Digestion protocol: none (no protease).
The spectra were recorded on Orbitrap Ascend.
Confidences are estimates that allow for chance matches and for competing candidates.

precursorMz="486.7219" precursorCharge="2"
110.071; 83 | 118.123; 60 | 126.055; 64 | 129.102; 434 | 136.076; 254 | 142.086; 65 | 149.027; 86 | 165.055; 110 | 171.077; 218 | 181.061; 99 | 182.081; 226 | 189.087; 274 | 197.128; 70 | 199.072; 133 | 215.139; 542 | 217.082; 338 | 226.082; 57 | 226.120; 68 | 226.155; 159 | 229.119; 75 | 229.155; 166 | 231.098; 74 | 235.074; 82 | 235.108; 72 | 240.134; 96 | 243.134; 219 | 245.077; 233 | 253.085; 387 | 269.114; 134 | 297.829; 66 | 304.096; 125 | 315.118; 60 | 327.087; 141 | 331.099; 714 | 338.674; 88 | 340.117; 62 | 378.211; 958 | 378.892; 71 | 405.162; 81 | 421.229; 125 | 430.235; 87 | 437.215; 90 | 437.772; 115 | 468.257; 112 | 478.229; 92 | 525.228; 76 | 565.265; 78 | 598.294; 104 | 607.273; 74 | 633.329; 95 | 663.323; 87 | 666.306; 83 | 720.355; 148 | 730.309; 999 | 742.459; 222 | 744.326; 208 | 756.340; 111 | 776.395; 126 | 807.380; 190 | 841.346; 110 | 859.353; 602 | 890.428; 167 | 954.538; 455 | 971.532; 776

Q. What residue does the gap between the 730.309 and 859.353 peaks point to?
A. Observed 129.044, residue mass 129.043, matched to glutamate (E).

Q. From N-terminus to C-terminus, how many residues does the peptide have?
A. The peptide has 8 residues.

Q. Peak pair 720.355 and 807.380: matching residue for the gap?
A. Observed 87.025, residue mass 87.032, matched to serine (S).

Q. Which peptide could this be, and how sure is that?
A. LEKDFSSM[Oxidation] - 0.99

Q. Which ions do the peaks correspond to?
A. 189.087 y2-CH4SO, 215.139 a2, 235.074 y2-H2O, 243.134 b2, 253.085 y2, 340.117 y3, 478.229 internal KDFS, 633.329 b5, 666.306 y6-CH4SO, 720.355 b6, 730.309 y6, 807.380 b7, 841.346 y7-H2O, 859.353 y7

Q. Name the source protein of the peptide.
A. Large ribosomal subunit protein uL3 (RPL3, P39023), residues 146 to 153.

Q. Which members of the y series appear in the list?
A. y2, y3, y6 and y7.

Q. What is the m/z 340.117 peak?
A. m/z 340.117 represents y3, namely the last 3 residues (SSM), charge 1+.

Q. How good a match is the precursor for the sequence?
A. The error is +2.3 ppm relative to the theoretical m/z of 486.7208.